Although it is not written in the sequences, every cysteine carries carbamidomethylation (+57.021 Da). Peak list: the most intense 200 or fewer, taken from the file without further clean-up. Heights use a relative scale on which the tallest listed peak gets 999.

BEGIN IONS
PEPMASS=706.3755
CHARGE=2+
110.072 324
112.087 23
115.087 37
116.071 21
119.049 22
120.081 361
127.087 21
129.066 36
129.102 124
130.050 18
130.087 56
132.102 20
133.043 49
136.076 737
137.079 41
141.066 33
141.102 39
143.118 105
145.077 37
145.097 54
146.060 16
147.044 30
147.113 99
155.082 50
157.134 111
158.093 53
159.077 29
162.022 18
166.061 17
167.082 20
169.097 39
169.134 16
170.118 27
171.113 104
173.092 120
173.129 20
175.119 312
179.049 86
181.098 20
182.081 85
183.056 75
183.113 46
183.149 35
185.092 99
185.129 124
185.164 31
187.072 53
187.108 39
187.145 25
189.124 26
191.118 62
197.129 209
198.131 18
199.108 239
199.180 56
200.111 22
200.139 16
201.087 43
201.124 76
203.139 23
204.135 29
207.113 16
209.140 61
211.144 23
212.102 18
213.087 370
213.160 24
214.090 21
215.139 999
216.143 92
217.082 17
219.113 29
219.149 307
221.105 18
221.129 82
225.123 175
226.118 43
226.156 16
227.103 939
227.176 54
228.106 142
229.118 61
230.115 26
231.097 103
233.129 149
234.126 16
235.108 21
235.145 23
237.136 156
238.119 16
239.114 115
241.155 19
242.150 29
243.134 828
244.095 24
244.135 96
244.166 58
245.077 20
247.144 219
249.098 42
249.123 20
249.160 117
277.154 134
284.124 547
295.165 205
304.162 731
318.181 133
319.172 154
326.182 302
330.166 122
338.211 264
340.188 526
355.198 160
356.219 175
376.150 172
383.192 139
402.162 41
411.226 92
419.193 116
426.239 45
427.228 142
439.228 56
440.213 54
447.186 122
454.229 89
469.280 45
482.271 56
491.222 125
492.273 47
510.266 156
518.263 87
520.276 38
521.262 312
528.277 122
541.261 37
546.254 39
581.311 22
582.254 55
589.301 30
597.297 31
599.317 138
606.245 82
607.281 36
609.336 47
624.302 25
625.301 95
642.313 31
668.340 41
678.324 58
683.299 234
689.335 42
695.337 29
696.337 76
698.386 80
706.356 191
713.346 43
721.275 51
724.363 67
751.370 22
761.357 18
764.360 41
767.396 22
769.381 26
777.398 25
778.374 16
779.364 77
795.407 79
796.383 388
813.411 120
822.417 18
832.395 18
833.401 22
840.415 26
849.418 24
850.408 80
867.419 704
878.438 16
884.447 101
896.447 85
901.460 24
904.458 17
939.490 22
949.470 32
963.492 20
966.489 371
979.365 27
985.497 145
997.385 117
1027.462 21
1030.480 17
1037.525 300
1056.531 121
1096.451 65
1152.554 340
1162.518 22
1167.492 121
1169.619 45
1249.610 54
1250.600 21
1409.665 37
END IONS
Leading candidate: ELLATADVATTHVA
Confidence: 0.99
Modified residues: none
Precursor mass error: +0.7 ppm
Bond coverage: 11 of 13
Specificity: one end was not made by the enzyme
Peak labels: [(110.072, "immonium H"), (171.113, "y_2-H2O"), (189.124, "y_2"), (215.139, "a_2"), (216.143, "a_2 iso1"), (225.123, "b_2-H2O"), (243.134, "b_2"), (244.135, "b_2 iso1"), (326.182, "y_3"), (338.211, "b_3-H2O"), (356.219, "b_3"), (427.228, "y_4"), (439.228, "int TTHV"), (510.266, "y_5-H2O"), (528.277, "y_5"), (581.311, "y_6-H2O"), (599.317, "y_6"), (698.386, "y_7"), (795.407, "y_8-H2O"), (813.411, "y_8"), (884.447, "y_9"), (985.497, "y_10"), (1056.531, "y_11"), (1169.619, "y_12")]

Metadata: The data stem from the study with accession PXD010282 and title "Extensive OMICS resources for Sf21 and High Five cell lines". Organisms in this study: Spodoptera frugiperda and Trichoplusia ni. Sample details: strain: Sf21; material: cells; extract: tryptic peptides, high pH reversed-phase prefractionated; method: MaxQuant Andromeda peak list, HCD FTMS. Protease used: trypsin. Multiply charged fragments may be listed at their singly charged m/z, since the data were charge-deconvoluted.